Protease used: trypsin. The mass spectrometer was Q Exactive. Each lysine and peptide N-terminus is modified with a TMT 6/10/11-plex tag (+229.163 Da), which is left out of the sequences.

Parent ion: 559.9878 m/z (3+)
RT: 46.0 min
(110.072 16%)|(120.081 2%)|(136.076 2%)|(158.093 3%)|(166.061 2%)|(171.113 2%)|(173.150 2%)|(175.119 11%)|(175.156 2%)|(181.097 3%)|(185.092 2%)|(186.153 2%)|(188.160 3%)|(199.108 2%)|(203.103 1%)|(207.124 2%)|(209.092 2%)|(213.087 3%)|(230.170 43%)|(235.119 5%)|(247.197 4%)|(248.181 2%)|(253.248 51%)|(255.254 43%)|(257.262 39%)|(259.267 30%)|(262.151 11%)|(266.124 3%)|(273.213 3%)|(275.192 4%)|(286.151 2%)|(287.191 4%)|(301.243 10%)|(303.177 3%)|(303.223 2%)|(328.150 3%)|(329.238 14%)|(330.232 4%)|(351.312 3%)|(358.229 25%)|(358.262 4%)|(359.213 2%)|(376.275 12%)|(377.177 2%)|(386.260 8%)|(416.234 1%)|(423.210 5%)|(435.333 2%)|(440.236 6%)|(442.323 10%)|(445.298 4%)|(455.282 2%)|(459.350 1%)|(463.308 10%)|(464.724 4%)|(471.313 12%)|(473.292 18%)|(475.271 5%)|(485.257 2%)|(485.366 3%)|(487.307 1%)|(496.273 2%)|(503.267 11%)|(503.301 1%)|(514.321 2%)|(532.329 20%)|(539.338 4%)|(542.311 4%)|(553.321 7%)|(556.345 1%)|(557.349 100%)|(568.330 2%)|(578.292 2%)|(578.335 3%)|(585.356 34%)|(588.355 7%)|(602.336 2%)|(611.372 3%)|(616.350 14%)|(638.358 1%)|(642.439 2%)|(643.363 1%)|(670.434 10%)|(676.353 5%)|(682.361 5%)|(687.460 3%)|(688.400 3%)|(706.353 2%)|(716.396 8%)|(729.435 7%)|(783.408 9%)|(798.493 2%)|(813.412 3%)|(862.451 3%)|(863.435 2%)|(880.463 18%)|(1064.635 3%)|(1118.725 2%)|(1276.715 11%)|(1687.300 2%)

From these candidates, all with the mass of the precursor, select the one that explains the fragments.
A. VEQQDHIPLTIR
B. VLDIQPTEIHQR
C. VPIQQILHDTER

Choice B (VLDIQPTEIHQR). b and y ion matches: 2 for A, 12 for B and 2 for C.

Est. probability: 99%
Assignments: 557.349 = b3, 230.170 = cleaved tag, 880.463 = y7, 110.072 = immonium H, 329.238 = b1, 175.119 = y1, 442.323 = b2, 670.434 = b4, 301.243 = a1, 783.408 = y6, 553.321 = y4, 440.236 = y3, 682.361 = y5, 423.210 = y3-17, 539.338 = b3-18, 158.093 = y1-17, 303.177 = y2, 328.150 = int PTE, 862.451 = y7-18, 286.151 = y2-17, 642.439 = a4, 578.292 = int PTEIH, 706.353 = int PTEIHQ, 798.493 = b5, 863.435 = y7-17